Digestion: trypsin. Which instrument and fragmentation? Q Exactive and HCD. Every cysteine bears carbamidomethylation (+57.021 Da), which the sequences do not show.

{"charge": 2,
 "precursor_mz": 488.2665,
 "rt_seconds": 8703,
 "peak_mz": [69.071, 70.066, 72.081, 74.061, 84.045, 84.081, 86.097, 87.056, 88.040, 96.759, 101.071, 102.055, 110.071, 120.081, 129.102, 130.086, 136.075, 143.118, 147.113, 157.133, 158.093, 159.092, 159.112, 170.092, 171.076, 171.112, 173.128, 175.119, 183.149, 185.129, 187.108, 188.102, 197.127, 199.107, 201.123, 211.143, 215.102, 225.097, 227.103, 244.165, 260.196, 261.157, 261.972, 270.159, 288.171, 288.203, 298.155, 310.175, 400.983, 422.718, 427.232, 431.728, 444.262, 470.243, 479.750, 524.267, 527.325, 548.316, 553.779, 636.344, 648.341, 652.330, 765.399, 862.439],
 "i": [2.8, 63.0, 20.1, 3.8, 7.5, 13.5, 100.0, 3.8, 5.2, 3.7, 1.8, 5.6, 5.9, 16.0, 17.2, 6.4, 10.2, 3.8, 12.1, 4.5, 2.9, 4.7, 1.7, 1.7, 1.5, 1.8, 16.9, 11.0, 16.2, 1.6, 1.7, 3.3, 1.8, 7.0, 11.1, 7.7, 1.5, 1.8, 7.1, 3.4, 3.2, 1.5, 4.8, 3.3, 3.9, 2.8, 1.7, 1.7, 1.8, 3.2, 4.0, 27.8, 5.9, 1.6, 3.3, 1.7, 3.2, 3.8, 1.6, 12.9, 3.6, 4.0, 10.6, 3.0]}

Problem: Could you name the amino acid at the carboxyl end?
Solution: Arginine, i.e. R.

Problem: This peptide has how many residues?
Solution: It has 8 residues.

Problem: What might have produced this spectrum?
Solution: LPESINFR (95%)

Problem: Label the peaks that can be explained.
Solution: 86.10 -> L/I immonium, 70.07 -> P immonium, 431.73 -> y7^2+, 173.13 -> internal-SI-28, 183.15 -> a2, 120.08 -> F immonium, 636.34 -> y5, 201.12 -> internal-SI, 175.12 -> y1, 211.14 -> b2, 84.05 -> E-18 immonium, 227.10 -> internal-PE, 199.11 -> internal-PE-28, 102.06 -> E immonium, 87.06 -> N immonium, 479.75 -> precursor-17^2+, 422.72 -> y7-18^2+, 862.44 -> y7, 158.09 -> y1-17